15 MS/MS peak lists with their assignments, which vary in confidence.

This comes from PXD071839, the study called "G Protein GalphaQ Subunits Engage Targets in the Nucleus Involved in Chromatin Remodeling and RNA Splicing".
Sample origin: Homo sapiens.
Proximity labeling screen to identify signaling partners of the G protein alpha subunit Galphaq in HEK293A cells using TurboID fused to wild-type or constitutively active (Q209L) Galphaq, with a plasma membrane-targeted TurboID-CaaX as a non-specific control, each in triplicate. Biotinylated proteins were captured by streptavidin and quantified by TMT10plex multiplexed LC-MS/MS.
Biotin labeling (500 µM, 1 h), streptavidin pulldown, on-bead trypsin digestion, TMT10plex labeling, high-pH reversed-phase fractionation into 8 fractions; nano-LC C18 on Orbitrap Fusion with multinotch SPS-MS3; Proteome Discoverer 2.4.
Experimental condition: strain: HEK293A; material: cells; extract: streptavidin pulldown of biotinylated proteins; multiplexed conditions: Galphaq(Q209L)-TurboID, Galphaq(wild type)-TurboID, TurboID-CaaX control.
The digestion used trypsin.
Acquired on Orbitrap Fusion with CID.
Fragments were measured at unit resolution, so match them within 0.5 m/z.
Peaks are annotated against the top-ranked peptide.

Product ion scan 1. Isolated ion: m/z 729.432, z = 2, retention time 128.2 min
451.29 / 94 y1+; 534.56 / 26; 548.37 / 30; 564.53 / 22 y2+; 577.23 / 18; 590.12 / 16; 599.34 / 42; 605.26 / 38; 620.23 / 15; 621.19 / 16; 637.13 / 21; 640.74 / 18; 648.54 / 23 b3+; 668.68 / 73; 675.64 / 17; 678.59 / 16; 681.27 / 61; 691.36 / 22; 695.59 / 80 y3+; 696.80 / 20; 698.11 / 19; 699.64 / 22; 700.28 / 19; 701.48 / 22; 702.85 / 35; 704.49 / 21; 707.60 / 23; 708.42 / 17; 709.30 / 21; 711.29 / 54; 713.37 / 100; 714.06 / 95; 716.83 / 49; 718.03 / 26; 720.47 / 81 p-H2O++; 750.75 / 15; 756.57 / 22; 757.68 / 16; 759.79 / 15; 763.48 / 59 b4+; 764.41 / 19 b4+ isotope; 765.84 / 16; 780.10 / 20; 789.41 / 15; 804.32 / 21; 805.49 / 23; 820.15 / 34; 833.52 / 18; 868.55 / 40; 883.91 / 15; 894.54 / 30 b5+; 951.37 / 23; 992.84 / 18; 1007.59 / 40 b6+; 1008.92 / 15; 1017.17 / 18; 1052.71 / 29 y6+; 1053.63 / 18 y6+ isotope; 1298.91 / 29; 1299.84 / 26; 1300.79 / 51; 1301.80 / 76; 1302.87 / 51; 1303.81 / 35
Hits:
* [+304.2071]-TLEDMLK[+304.2071], high
Chemical formula: C52[13C]14H114N10[15N]4O19S | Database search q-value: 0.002 | Protein: A-kinase anchor protein 9 (AKAP9, Q99996)

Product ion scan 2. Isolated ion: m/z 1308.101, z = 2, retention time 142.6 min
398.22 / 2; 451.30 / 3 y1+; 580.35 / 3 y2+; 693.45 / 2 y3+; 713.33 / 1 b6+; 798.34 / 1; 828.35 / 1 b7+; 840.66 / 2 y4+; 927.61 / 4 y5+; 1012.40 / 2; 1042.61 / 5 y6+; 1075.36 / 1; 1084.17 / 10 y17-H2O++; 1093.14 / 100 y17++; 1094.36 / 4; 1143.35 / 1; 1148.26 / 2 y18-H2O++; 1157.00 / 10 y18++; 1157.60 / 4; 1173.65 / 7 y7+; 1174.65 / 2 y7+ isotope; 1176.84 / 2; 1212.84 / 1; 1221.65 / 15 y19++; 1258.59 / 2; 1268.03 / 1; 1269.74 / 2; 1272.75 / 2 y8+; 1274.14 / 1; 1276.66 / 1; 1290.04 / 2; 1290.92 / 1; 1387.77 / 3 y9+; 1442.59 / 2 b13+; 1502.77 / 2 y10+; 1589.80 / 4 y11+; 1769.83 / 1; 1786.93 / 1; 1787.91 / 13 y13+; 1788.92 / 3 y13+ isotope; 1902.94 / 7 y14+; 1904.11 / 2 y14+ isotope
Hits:
* [+42.0106]-MEQPGQDPTSDDVMDSFLEK[+304.2071], very high
Chemical formula: C104[13C]7H172N24[15N]2O42S2 | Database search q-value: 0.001 | Protein: Tetratricopeptide repeat protein 4 (TTC4, O95801)

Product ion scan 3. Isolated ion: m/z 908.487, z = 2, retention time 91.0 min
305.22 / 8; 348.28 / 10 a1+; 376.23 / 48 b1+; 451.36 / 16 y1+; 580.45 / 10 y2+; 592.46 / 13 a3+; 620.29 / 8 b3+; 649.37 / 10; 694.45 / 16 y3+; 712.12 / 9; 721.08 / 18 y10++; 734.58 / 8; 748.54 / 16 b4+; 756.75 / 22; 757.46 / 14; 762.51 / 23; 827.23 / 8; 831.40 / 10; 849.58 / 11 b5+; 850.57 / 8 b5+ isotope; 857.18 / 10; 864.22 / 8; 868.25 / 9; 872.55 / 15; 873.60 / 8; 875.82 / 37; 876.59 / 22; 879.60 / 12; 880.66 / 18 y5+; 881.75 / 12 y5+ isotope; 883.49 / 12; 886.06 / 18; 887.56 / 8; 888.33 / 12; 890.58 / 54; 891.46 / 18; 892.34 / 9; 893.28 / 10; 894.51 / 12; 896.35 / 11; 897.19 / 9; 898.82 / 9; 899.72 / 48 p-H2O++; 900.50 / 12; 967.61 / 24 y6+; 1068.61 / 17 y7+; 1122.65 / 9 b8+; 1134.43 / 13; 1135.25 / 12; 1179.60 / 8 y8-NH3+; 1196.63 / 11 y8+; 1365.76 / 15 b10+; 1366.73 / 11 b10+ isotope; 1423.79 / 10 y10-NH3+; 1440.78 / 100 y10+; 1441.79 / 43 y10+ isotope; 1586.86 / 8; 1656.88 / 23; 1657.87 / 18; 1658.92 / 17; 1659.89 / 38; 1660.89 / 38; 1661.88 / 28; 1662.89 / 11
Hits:
* [+304.2071]-APFQTSGENEK[+304.2071], very high
Chemical formula: C67[13C]14H128N16[15N]4O26 | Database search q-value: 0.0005 | Protein: Protein phosphatase 1 regulatory subunit 15B (PPP1R15B, Q5SWA1)

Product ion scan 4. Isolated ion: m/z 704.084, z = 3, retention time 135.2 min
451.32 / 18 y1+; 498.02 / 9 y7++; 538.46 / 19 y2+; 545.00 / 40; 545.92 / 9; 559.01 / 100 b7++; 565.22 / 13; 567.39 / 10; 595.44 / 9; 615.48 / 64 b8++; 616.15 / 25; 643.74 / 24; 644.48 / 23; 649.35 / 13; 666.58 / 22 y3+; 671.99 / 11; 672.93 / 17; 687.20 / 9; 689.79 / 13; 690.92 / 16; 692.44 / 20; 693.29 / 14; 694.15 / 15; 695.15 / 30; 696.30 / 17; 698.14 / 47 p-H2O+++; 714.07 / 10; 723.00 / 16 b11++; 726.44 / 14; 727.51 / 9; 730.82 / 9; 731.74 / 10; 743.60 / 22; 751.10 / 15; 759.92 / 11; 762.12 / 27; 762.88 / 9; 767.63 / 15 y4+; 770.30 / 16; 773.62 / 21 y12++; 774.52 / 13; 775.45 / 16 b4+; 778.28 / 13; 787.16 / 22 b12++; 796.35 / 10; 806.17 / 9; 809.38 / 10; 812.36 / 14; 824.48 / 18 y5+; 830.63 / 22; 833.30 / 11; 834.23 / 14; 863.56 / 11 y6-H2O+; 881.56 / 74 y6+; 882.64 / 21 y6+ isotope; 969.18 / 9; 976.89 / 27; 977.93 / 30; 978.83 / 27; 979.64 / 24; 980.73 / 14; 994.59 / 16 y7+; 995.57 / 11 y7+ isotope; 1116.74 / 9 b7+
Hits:
* [+304.2071]-FLPLFGHIGGTQSK[+304.2071], very high
Chemical formula: C87[13C]14H158N20[15N]4O24 | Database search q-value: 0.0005 | Protein: Centrosome-associated protein 350 (CEP350, Q5VT06)

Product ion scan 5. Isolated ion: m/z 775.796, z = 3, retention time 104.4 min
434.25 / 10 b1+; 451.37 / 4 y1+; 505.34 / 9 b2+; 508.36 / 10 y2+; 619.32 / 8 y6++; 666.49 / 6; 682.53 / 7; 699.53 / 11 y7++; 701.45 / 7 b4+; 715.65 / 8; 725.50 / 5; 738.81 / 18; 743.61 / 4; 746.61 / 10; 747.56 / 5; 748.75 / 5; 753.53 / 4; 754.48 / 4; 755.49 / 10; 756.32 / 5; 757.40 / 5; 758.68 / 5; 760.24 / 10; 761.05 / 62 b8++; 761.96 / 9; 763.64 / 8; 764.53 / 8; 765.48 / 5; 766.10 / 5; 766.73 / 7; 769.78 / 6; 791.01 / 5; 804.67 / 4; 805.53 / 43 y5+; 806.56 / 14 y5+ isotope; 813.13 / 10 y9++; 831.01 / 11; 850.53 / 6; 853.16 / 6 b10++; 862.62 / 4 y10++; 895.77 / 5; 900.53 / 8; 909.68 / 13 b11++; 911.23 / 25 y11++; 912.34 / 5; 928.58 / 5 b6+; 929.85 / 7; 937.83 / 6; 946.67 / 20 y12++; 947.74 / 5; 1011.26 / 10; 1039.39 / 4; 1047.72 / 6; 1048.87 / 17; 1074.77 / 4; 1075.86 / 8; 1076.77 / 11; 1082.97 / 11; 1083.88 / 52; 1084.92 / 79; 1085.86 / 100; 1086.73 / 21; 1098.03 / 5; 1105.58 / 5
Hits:
* [+304.2071]-EAPVNLC[+57.0215]K[+304.2071]PSLGK[+304.2071], very high
Chemical formula: C85[13C]21H180N20[15N]6O28S | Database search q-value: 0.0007 | Protein: Microtubule-associated tumor suppressor 1 (MTUS1, Q9ULD2)

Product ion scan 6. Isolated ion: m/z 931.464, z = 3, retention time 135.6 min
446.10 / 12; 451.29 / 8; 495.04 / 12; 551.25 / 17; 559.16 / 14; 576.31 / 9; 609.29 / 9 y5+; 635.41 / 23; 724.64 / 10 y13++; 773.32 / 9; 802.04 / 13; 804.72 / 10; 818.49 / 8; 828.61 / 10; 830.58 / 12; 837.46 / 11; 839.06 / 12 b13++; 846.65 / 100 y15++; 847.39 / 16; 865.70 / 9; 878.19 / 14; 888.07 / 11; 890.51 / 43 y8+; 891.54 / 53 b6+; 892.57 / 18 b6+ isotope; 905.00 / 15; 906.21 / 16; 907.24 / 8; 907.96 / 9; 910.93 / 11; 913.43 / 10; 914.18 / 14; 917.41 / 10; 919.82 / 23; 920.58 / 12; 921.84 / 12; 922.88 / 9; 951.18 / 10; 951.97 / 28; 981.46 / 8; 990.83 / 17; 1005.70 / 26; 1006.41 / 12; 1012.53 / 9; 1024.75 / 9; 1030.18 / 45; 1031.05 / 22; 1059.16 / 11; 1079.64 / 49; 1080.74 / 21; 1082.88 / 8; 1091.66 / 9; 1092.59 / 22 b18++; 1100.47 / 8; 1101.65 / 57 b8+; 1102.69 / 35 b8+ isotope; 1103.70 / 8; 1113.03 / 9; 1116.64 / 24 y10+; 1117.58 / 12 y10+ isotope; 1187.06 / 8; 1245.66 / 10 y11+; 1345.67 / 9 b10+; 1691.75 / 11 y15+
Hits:
* [+304.2071]-GLSSNQPLPFSDEPEPALDSTMR, high
Chemical formula: C114[13C]7H191N29[15N]2O42S | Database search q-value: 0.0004 | Protein: Ankyrin repeat and SAM domain-containing protein 6 (ANKS6, Q68DC2)

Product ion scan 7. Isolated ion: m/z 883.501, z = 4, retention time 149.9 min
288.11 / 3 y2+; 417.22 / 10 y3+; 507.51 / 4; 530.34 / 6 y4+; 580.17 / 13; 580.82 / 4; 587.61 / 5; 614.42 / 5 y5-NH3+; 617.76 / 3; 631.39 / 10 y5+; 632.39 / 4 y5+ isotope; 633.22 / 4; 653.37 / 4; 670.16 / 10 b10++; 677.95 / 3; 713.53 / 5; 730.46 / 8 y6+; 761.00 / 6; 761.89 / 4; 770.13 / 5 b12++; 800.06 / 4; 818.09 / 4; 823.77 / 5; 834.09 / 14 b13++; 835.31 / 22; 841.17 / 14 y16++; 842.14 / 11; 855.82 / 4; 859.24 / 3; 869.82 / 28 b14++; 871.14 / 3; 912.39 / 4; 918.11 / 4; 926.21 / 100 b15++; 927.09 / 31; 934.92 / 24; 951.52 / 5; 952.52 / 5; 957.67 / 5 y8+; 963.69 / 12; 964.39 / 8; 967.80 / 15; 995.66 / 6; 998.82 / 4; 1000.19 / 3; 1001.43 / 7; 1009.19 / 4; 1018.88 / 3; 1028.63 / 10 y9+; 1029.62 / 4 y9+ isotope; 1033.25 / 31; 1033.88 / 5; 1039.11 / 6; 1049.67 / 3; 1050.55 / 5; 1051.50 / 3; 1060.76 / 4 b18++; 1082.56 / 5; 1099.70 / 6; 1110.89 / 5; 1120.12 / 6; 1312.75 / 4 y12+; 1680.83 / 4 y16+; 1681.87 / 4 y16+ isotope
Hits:
* [+304.2071]-SLAHLALNDVSLQALPGDVGNLANLVTLELR, very high
Chemical formula: C150[13C]7H265N41[15N]2O48 | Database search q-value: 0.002 | Protein: Protein scribble homolog (SCRIB, Q14160)

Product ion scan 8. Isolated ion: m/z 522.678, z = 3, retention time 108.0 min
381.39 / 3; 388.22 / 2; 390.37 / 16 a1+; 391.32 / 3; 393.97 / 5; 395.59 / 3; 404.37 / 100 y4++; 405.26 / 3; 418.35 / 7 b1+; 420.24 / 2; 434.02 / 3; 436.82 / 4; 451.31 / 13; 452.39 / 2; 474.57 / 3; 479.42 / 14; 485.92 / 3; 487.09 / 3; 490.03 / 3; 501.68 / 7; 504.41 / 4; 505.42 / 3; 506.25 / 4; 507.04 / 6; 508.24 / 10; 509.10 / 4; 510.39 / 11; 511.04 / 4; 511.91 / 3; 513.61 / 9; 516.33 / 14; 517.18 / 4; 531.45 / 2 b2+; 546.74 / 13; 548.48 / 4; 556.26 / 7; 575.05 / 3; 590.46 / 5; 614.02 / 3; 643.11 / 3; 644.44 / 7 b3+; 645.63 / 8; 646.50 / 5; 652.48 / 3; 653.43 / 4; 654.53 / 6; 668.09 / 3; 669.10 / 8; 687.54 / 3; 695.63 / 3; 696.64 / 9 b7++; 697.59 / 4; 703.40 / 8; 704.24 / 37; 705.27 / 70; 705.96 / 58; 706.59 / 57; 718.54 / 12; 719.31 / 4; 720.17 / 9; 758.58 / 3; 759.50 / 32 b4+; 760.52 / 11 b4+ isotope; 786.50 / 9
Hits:
* [+304.2071]-ILLDVK[+304.2071]TR, moderate
* [+304.2071]-LLLDSLRK[+304.2071], very low
The evidence is split between these peptides.

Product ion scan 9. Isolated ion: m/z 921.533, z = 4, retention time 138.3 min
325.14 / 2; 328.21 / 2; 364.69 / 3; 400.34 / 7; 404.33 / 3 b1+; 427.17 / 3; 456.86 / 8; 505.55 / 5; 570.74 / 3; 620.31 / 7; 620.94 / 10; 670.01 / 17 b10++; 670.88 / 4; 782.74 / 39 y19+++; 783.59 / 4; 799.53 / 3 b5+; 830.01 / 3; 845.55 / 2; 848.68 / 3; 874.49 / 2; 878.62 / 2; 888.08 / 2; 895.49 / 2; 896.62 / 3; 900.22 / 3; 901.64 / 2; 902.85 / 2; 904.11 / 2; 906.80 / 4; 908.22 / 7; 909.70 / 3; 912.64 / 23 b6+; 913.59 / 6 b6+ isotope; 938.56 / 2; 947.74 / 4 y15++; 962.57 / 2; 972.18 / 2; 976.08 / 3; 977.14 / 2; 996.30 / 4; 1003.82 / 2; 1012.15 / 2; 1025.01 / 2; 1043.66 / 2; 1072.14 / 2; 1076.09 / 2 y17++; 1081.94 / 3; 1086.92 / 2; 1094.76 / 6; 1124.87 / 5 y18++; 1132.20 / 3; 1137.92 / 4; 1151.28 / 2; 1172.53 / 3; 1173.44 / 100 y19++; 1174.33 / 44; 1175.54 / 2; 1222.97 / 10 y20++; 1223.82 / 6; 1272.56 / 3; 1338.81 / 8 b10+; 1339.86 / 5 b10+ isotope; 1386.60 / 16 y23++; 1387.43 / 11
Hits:
* [+304.2071]-VPVQALPMVVPPQEPDK[+304.2071]PPANVATTLPIR, high
Chemical formula: C156[13C]14H282N38[15N]4O45S | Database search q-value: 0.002 | Protein: Ankyrin repeat domain-containing protein 17 (ANKRD17, O75179)

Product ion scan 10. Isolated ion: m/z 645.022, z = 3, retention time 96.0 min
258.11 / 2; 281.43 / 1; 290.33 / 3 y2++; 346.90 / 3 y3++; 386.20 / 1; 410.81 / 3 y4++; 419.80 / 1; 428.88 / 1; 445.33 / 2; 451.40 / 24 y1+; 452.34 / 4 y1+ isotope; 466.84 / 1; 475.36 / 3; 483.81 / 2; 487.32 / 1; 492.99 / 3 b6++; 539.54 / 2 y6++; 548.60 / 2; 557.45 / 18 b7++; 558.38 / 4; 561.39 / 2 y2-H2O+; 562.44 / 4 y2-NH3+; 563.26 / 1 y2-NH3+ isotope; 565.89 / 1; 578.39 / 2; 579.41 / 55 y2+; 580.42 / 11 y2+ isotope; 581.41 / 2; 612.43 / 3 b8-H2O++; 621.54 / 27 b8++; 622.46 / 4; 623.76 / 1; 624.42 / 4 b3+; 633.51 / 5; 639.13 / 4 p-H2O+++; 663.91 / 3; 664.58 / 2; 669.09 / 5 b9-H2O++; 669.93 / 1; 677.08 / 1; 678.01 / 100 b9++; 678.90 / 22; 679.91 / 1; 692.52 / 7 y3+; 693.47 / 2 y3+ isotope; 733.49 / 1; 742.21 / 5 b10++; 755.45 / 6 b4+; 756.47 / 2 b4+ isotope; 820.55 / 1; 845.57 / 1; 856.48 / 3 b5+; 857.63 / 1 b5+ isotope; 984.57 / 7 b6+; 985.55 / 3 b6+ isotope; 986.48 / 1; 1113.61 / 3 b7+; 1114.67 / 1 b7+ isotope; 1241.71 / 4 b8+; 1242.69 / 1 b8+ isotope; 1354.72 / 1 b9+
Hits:
* [+304.2071]-STMMTQEQIQK[+304.2071], very high
Chemical formula: C69[13C]14H143N17[15N]4O26S2 | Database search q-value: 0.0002 | Protein: Unconventional myosin-VI (MYO6, Q9UM54)

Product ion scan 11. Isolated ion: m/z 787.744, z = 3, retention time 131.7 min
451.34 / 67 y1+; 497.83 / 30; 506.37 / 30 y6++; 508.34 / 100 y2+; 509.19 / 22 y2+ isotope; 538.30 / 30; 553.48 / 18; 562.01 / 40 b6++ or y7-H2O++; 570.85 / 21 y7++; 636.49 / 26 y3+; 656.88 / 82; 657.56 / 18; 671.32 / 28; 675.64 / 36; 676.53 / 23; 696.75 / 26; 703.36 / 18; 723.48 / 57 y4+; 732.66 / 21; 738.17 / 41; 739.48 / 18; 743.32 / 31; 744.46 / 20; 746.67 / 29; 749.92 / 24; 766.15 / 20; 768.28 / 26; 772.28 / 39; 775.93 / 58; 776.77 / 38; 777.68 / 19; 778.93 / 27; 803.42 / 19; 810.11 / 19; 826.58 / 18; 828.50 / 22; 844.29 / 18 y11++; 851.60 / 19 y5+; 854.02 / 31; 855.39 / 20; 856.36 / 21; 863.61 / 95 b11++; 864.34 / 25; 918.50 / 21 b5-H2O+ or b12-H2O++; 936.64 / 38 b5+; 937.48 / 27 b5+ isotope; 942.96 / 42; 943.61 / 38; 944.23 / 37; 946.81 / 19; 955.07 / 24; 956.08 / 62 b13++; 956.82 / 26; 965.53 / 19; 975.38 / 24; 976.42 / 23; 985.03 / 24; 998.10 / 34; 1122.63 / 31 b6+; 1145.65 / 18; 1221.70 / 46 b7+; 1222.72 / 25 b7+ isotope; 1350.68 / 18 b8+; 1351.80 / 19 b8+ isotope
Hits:
* [+304.2071]-QEINFWVEC[+57.0215]QSQGK[+304.2071], very high
Chemical formula: C92[13C]14H163N23[15N]4O31S | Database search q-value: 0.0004 | Protein: Serpin B12 (SERPINB12, Q96P63)

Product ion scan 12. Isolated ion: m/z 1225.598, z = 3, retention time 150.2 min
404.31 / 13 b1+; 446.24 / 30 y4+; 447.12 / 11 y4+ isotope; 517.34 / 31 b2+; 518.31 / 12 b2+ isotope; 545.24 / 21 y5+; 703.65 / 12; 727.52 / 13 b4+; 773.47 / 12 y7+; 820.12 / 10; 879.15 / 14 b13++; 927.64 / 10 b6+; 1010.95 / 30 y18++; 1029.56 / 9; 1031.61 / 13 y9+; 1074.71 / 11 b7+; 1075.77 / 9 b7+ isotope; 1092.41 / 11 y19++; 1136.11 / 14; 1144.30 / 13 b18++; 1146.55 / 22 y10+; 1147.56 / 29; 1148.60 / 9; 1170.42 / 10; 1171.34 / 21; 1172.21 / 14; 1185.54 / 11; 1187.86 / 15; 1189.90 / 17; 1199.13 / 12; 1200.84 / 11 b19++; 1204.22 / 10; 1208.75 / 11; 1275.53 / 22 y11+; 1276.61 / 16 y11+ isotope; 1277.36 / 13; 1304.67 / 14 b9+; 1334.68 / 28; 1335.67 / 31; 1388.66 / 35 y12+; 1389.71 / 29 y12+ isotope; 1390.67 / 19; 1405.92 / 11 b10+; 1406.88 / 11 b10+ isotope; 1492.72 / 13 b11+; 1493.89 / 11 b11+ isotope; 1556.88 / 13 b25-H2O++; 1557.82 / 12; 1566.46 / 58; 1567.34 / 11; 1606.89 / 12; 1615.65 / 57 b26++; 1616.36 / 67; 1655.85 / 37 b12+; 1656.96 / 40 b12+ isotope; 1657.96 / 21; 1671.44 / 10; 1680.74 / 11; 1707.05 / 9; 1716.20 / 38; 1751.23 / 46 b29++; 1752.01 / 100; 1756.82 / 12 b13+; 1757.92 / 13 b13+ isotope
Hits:
* [+304.2071]-VIPISLFDDTSYTSNDDVLEDEEDIVEAAR, very high
Chemical formula: C153[13C]7H249N35[15N]2O61 | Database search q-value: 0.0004 | Protein: Eukaryotic translation initiation factor 2-alpha kinase 3 (EIF2AK3, Q9NZJ5)

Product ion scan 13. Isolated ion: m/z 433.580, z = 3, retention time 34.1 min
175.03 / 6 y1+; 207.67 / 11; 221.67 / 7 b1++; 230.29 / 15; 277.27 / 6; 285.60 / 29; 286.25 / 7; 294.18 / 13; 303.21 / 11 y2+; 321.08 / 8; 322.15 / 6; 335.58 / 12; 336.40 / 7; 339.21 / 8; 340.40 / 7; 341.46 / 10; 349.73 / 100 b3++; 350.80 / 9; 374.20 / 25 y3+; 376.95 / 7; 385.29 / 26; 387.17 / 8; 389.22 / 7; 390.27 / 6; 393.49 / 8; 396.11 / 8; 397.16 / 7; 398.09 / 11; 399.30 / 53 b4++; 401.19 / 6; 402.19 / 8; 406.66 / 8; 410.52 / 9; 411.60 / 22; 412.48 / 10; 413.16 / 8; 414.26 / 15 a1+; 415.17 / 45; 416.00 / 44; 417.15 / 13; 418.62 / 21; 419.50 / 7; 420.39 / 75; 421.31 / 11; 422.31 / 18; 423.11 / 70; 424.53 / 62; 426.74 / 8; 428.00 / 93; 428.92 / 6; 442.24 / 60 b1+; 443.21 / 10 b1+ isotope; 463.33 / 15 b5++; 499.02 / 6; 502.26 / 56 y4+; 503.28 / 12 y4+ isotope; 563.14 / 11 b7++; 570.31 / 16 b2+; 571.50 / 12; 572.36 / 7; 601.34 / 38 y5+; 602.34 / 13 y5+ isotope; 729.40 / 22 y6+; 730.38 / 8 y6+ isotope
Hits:
* [+304.2071]-HQQVQAQR, very high
Chemical formula: C48[13C]7H92N18[15N]2O16 | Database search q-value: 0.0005 | Protein: Coiled-coil domain-containing protein 18 (CCDC18, Q5T9S5)

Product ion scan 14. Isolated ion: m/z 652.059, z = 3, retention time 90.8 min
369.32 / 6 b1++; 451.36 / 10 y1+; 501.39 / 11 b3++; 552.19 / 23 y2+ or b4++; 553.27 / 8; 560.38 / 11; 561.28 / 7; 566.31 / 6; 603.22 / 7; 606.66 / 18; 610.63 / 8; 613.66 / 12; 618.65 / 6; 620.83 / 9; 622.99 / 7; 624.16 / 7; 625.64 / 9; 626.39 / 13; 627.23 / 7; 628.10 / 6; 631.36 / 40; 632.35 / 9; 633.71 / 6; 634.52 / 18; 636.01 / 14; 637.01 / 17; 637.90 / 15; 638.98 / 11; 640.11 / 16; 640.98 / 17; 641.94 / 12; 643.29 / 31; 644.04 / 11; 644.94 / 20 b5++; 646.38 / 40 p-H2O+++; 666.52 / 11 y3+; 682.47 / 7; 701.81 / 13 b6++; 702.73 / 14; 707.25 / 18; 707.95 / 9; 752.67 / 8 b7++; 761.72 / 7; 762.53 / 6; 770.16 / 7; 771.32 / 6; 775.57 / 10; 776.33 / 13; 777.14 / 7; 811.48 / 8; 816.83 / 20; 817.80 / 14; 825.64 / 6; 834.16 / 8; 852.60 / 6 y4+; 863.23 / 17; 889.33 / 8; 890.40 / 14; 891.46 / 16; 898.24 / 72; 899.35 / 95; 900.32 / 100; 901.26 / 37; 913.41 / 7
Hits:
* [+304.2071]-K[+304.2071]TYTWNTK[+304.2071], high
Chemical formula: C72[13C]21H147N15[15N]6O23 | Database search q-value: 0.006 | Protein: Pre-mRNA-processing factor 40 homolog A (PRPF40A, O75400)

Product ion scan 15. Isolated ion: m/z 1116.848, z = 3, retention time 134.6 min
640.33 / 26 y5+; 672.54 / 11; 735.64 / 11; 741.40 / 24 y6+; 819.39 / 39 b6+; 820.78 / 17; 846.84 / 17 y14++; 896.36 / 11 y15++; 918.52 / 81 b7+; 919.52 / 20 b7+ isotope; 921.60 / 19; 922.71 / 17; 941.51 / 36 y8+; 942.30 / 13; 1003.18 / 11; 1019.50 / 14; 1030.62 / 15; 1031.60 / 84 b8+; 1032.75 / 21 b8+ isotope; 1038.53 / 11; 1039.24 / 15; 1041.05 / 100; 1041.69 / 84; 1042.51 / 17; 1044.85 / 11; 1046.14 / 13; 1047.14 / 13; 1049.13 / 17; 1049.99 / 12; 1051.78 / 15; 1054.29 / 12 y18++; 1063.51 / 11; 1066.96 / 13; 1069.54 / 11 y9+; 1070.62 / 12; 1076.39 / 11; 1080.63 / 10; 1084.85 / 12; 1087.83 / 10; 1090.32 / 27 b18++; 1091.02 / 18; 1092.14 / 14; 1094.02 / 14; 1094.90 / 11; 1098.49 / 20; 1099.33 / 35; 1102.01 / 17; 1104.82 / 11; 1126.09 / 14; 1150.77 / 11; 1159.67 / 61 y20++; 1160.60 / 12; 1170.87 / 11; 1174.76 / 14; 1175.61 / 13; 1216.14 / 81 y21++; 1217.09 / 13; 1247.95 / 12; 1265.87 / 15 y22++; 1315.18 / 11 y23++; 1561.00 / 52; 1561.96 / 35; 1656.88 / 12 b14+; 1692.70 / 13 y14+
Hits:
* [+304.2071]-DGDGAVVLPNEDAVC[+57.0215]DC[+57.0215]STQSLTSC[+57.0215]FAR, high
Chemical formula: C130[13C]7H219N37[15N]2O52S3 | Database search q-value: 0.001 | Protein: Microtubule cross-linking factor 2 (MTCL2, O94964)